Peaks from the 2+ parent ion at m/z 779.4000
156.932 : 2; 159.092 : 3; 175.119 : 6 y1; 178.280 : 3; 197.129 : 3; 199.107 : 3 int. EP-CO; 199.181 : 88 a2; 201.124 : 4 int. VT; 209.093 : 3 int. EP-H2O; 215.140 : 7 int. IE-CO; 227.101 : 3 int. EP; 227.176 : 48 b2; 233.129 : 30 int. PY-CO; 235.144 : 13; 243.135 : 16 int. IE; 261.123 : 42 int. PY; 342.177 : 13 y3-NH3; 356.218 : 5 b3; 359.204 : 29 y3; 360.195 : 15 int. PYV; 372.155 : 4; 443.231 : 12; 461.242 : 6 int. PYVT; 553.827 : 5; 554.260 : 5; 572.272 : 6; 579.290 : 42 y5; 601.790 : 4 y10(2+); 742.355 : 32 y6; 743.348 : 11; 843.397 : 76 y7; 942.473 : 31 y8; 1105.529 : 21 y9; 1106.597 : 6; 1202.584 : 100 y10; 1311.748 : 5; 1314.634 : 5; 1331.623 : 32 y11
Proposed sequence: LIEPYVTYGYPSR
Estimated confidence: 99%
Modifications: none | Monoisotopic mass: 1556.7875 Da | Precursor error: -1.3 ppm | Bonds covered: 9 of 12 | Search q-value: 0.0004 | Protein: RL7, ribosomal protein 7 (RL7, B8BV47)

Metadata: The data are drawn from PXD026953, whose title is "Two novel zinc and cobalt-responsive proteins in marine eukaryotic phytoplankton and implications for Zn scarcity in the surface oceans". Experimental condition: organism: Thalassiosira pseudonana; strain: CCMP1335; material: whole cells; treatment: cobalt added (no zinc); time: log phase; medium: EDTA-buffered trace metal seawater medium. Peptides were generated by digestion with trypsin. The peptides were measured on Q Exactive.